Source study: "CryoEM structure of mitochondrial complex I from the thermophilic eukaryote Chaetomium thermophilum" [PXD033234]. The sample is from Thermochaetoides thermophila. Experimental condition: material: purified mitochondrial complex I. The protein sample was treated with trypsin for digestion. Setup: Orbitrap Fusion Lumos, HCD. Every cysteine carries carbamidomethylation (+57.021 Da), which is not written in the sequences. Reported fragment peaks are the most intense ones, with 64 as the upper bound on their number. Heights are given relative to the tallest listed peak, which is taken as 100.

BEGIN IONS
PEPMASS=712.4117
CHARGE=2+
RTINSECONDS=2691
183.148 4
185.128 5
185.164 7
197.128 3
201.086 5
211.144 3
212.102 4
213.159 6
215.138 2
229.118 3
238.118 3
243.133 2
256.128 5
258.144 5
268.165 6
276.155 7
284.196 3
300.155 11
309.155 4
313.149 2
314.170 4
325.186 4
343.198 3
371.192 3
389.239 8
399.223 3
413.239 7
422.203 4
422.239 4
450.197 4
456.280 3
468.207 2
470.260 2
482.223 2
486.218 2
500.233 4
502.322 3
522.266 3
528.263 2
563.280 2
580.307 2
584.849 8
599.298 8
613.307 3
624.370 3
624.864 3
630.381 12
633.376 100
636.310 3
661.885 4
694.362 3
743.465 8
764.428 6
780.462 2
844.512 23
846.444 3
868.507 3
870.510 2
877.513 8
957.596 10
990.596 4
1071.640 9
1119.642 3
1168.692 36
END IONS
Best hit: TGPPNLTIGAILEK (confidence 99%)
Modifications: none
Chemical formula: C64H110N16O20
Matched intensity: 67%
Precursor neutral mass: 1422.809 Da
Stretches of unproven order: G9-A10, E13-K14
Peak identities:
185.13	internal AI
197.13	internal LT-H2O
212.10	internal PN
215.14	internal LT
238.12	b_3-H2O
243.13	internal LE
256.13	b_3
258.14	y_2-H2O
276.16	y_2
309.16	internal PPN
325.19	internal PNL
343.20	internal TIGA
389.24	y_3
422.24	internal PPNL
450.20	b_5-NH3
502.32	y_4
563.28	b_6-NH3
580.31	b_6
584.85	y_11++
624.37	y_12-H2O++
624.86	y_12-NH3++
630.38	y_6
633.38	y_12++
661.89	y_13++
743.47	y_7
844.51	y_8
957.60	y_9
1071.64	y_10
1168.69	y_11